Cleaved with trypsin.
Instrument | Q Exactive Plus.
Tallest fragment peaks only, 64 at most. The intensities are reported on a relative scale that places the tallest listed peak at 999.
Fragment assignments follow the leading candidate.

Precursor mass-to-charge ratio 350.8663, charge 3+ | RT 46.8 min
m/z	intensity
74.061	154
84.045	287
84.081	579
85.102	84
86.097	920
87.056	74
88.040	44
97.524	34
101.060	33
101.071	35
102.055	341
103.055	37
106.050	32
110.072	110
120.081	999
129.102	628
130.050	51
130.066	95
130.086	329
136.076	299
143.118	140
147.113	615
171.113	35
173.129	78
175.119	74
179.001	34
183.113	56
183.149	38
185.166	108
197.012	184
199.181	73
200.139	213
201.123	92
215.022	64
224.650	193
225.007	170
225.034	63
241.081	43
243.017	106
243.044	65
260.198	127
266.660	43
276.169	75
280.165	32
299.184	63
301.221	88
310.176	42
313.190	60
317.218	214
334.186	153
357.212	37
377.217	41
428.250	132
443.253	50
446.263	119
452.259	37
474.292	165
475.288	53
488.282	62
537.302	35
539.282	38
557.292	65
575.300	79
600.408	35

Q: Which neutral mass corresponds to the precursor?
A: Neutral mass: 1049.577 Da; formula: (m/z − 1.00728) × 3.

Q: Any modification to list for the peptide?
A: Modifications to report: none.

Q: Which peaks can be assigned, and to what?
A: [(147.113, "y1"), (74.061, "y1^2+"), (260.198, "y2"), (317.218, "y3"), (446.263, "y4"), (575.300, "y5"), (452.259, "y8^2+"), (276.169, "b2"), (377.217, "b3"), (129.102, "y1-H2O"), (130.086, "y1-NH3"), (428.250, "y4-H2O"), (557.292, "y5-H2O"), (443.253, "y8-H2O^2+"), (143.118, "int(GI-CO)"), (171.113, "int(GI)"), (173.129, "int(TV-CO)"), (183.113, "int(TV-H2O)"), (201.123, "int(TV)"), (84.045, "immonium E-H2O"), (84.081, "immonium K-NH3"), (86.097, "immonium L/I"), (102.055, "immonium E"), (120.081, "immonium F")]

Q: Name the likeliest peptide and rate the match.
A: FKTVEEGIK (almost certain)

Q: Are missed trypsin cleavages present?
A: Missed cleavages: 1; C-terminal to K2.

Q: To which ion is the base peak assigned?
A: The identity of the m/z 120.081 peak is immonium F: the immonium ion of phenylalanine.

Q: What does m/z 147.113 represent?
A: For m/z 147.113, the assignment is y1: the last residue (K), charge 1+.

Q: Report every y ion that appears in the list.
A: y1, y2, y3, y4, y5 and y8.